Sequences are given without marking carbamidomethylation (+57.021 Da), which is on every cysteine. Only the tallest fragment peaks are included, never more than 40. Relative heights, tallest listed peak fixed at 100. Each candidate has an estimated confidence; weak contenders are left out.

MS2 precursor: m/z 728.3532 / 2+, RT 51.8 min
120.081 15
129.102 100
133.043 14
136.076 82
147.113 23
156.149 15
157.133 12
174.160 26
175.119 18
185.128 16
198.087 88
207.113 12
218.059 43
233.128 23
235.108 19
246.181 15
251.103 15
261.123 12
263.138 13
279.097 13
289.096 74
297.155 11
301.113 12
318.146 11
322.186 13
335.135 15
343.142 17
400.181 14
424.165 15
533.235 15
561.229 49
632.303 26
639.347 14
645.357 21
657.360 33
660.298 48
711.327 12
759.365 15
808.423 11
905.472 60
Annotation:
147.113 y1
246.181 y2
645.357 y7
808.423 y8
905.472 y9
218.059 b2
289.096 b3
129.102 y1-H2O
301.113 int GGGE
318.146 int PYG
335.135 int YGGG
561.229 int PYGGGE
133.043 imm. C(cam)
136.076 imm. Y
First choice: GCAYVPYGGGEVVK
P(correct): 0.99
Calculated mass: 1454.6864 Da
Cleavages seen: 7 of 13
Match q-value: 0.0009
Source protein: RE03883p (Dmel\CG13321, Q7JZZ3)
Position in protein: 193-206
Stretches of unproven order: G1-C2, Y4-V5, G8-V12

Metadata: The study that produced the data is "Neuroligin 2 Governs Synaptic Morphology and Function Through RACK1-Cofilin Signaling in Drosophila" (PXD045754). Organism(s): Drosophila melanogaster. Sample details: extract: affinity pull-down. Enzymatic digestion was performed using trypsin. Tandem mass spectra were obtained on Q Exactive by means of HCD fragmentation.